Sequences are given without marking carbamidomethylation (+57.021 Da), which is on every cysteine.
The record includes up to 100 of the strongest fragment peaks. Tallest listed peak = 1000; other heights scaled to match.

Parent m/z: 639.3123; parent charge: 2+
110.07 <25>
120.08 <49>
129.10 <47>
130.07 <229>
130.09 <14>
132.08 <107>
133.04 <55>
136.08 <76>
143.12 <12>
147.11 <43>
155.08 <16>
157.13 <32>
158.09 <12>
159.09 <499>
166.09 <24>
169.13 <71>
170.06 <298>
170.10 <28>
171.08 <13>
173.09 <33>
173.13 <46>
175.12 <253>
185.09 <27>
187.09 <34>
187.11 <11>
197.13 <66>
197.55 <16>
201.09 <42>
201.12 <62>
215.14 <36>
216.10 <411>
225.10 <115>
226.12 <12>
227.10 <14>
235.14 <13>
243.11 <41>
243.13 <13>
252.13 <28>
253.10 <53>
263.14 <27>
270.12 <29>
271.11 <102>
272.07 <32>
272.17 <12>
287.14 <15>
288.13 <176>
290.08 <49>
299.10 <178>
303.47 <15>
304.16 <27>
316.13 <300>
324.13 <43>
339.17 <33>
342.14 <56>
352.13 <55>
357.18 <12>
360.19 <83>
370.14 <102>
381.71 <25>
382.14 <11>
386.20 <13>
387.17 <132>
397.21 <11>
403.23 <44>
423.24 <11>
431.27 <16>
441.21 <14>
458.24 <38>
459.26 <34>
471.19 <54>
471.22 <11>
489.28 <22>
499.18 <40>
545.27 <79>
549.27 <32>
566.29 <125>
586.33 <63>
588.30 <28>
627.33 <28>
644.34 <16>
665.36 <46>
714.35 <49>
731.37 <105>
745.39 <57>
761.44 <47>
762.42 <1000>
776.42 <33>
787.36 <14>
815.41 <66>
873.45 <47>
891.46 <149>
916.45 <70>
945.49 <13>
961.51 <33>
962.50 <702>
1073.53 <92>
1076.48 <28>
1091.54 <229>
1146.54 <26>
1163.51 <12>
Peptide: WEAEPVYVQ(deam)R (near certain)
Chemical formula: C59H84N14O18; Calculated monoisotopic mass: 1276.6088 Da; Precursor mass error: +1.0 ppm; Intensity explained: 56%; Backbone bonds with an ion: 9 of 9; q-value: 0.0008; Source protein: Zinc-alpha-2-glycoprotein (AZGP1, P25311); Residues: 168-177; Precursor neutral mass: 1276.610 Da; Order taken from the database: none
Ion assignments: y6 = 762.42, y8 = 962.50, imm. W = 159.09, b2 = 316.13, y1 = 175.12, y9 = 1091.54, a2 = 288.13, y7 = 891.46, b3 = 387.17, y4 = 566.29, y9-18 = 1073.53, int(PVY) = 360.19, imm. Y = 136.08, int(PV-28) = 169.13, int(PV) = 197.13, y6-17 = 745.39, y7-18 = 873.45, y5 = 665.36, y3 = 403.23, int(EA) = 201.09, int(PVYV) = 459.26, int(EA-28) = 173.09, y4-17 = 549.27, int(PVYVQ(deam)) = 588.30, y2 = 304.16, int(VY) = 263.14, y6^2 = 381.71, y2-17 = 287.14, int(EP) = 227.10, y3-17 = 386.20, int(VY-28) = 235.14, y1-17 = 158.09, int(AEPV) = 397.21

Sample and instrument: Sample from Homo sapiens. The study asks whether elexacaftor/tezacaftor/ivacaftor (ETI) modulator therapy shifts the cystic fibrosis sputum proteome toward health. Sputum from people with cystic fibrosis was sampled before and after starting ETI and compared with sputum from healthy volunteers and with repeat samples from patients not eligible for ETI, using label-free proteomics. Sample conditions: material: sputum. The sample was digested using trypsin. Instrument used: Q Exactive HF.